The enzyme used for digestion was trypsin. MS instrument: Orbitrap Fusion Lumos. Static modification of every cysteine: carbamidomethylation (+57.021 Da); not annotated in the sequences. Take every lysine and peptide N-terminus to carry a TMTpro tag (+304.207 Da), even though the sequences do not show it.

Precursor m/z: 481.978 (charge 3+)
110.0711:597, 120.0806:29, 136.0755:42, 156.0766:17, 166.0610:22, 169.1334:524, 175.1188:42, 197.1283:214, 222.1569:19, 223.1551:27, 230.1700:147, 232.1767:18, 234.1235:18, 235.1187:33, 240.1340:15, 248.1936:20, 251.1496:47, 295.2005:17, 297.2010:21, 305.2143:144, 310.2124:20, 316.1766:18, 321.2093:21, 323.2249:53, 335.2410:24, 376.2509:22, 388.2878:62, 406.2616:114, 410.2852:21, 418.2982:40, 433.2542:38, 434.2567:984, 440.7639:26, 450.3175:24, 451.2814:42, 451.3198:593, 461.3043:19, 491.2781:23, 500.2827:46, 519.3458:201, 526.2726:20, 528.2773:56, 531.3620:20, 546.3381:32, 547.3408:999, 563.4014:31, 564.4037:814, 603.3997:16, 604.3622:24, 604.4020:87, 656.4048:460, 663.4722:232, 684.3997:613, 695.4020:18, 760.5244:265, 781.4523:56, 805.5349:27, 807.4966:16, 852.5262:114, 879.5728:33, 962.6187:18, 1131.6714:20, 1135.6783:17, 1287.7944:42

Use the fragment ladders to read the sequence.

Precursor at m/z 481.978 and 3+, hence neutral mass 1442.912 Da.

In the y series, reading runs from the C-terminus and begins at water plus a proton (19.018):
y1 451.3198: +432.3020 = K(+304.21)
y2 564.4037: +113.0839 = L/I
y3 663.4722: +99.0685 = V
y4 760.5244: +97.0522 = P
From the last y ion to the whole peptide (MH+): 683.40 = an unassigned stretch

b ions read from the N-terminal end; the starting point is a proton (1.007):
b1 434.2567: +433.2494 = E with the terminal +304.21
b2 547.3408: +113.0841 = L/I
b3 684.3997: +137.0589 = H
b4 781.4523: +97.0526 = P
Step from the last b ion to MH+ less water: 644.46 = an unassigned stretch

Peptide: ELHPVLK | calculated mass: 1442.911 Da. The mass differences alone cannot distinguish L from I.

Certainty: firm, 99%
Fragment assignments: 547.3408 is b2 | 434.2567 is b1 | 564.4037 is y2 | 684.3997 is b3 | 110.0711 is imm(H) | 451.3198 is y1 | 169.1334 is internal PV-CO | 656.4048 is a3 | 760.5244 is y4 | 663.4722 is y3 | 197.1283 is internal PV | 519.3458 is a2 | 305.2143 is cleaved tag | 406.2616 is a1 | 781.4523 is b4 | 251.1496 is internal LH | 235.1187 is internal HP | 223.1551 is internal LH-CO | 440.7639 is b5++ | 310.2124 is internal PVL